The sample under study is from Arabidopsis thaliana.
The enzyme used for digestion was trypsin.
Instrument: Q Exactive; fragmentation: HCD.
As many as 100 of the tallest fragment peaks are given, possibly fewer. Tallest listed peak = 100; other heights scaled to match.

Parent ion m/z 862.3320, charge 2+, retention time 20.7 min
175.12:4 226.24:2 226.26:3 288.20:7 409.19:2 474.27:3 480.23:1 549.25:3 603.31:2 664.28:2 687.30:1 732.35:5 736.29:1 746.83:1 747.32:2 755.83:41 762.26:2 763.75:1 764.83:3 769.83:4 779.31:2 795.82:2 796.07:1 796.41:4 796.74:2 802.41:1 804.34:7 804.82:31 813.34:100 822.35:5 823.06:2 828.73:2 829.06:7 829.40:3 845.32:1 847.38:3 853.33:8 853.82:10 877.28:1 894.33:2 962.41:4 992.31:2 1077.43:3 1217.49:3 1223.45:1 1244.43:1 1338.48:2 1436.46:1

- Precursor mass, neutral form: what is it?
  1722.649 Da. Working: subtract the proton mass 1.00728 from the m/z, then multiply by 2.

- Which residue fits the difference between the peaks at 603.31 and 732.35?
  Taking the difference yields 129.04, in agreement with glutamate (E), residue mass 129.04.

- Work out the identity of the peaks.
  175.12 y1 +R; 288.20 y2 +I; 474.27 y4 +GE; 603.31 y5 +E; 732.35 y6 +E; 847.38 y7 +D; 962.41 y8 +D; 1077.43 y9 +D; 1244.43 y10 +S(ph); 736.29 y12++ +RA; 804.82 y13++ +H; 409.19 b3 +DHR; 480.23 b4 +A; 762.26 b6 +S(ph)D; 877.28 b7 +D; 992.31 b8 +D; 1436.46 b12; 1217.49 y11-H3PO4; 687.30 y12-H3PO4++; 755.83 y13-H3PO4++; 549.25 b5-H3PO4; 664.28 b6-H3PO4; 779.31 b7-H3PO4; 894.33 b8-H3PO4; 1338.48 b12-H3PO4; 813.34 precursor-H3PO4++; 853.33 precursor-H2O++; 853.82 precursor-NH3++

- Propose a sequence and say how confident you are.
  DHRAS(ph)DDDEEGEIR (confidence 0.99)

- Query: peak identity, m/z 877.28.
  Ion b7 is the peak at m/z 877.28: the first 7 residues (DHRASDD), charge 1+.

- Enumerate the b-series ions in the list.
  b3, b4, b6, b7, b8 and b12.

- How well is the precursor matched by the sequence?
  The deviation from the calculated m/z of 862.3314 is +0.7 ppm.